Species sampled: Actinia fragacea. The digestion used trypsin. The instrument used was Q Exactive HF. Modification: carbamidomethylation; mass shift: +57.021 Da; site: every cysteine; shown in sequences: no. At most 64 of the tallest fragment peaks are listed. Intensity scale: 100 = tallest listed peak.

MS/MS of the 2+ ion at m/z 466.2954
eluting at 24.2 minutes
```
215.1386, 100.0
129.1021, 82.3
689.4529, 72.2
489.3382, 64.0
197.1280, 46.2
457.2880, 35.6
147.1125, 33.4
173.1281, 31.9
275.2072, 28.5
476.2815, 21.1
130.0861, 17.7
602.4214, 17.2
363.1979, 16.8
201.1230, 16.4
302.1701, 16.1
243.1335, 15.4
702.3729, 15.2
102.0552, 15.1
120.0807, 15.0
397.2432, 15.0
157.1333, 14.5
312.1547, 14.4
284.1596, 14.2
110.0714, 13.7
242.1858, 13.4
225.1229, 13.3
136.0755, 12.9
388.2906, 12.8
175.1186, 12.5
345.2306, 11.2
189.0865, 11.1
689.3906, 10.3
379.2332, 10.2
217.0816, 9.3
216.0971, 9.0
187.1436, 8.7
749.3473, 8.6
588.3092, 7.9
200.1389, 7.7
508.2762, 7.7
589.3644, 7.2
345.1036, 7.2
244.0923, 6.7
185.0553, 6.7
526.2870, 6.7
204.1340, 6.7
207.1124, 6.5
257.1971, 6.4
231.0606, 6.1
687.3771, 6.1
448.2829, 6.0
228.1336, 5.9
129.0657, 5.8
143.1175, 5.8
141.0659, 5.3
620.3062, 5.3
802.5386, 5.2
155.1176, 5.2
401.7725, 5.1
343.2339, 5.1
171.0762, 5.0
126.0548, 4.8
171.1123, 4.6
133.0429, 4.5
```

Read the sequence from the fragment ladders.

Precursor: m/z 466.2954; charge: 2+; neutral mass: 930.576 Da.

The y series goes from the C-terminus, and its starting value is water plus a proton (19.018):
y1 147.1125: +128.0947 = K
y2 275.2072: +128.0947 = K
y3 388.2906: +113.0834 = L/I
y4 489.3382: +101.0476 = T
y5 602.4214: +113.0832 = L/I
y6 689.4529: +87.0315 = S
y7 802.5386: +113.0857 = L/I
Beyond the last y ion, up to the whole peptide (MH+): 129.04 = E

The matching sequence is ELSITLKK, which has a calculated mass of 930.575 Da. These steps cannot tell L from I.

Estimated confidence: high, 99%
Fragment matches:
  102.0552 a_1
  129.1021 y_1-H2O
  130.0861 y_1-NH3
  147.1125 y_1
  173.1281 LS-CO internal
  201.1230 LS internal
  215.1386 a_2
  225.1229 b_2-H2O
  242.1858 LK internal
  243.1335 b_2
  257.1971 y_2-H2O
  275.2072 y_2
  302.1701 a_3
  312.1547 b_3-H2O
  343.2339 TLK internal
  345.2306 y_6++
  388.2906 y_3
  401.7725 y_7++
  457.2880 p-H2O++
  489.3382 y_4
  526.2870 b_5-H2O
  602.4214 y_5
  689.4529 y_6
  802.5386 y_7